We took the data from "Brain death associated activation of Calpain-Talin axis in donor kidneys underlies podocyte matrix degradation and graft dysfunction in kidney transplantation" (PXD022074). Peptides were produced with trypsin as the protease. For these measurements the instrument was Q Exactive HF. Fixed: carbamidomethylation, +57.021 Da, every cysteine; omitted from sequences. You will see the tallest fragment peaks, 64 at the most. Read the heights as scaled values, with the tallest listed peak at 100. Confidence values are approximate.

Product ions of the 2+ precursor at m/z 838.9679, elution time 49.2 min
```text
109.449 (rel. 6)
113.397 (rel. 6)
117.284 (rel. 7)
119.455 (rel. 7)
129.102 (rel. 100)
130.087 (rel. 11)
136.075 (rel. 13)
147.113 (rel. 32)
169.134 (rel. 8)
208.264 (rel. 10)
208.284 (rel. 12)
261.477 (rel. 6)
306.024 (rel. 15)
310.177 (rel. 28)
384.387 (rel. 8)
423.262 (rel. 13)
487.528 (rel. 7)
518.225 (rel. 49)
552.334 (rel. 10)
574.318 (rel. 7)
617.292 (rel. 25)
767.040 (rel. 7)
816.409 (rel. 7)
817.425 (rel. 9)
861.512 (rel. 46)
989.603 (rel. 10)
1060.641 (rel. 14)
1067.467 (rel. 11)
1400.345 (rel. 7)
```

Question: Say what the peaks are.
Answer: y1 at 147.11 | y2 at 310.18 | y3 at 423.26 | y7 at 861.51 | y8 at 989.60 | y9 at 1060.64 | b4 at 518.23 | b5 at 617.29 | y1-H2O at 129.10 | y1-NH3 at 130.09 | immonium Y at 136.08

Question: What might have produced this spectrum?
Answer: [Gln->pyro-Glu]-QYKDVAKPVIELYK
Chance of being right: 99%
Not ruled out: -

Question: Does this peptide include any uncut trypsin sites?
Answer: Cleavage was missed after K3, for a total of 1.

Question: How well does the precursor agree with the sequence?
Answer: From the calculated m/z, 838.9665, an error of +1.6 ppm follows.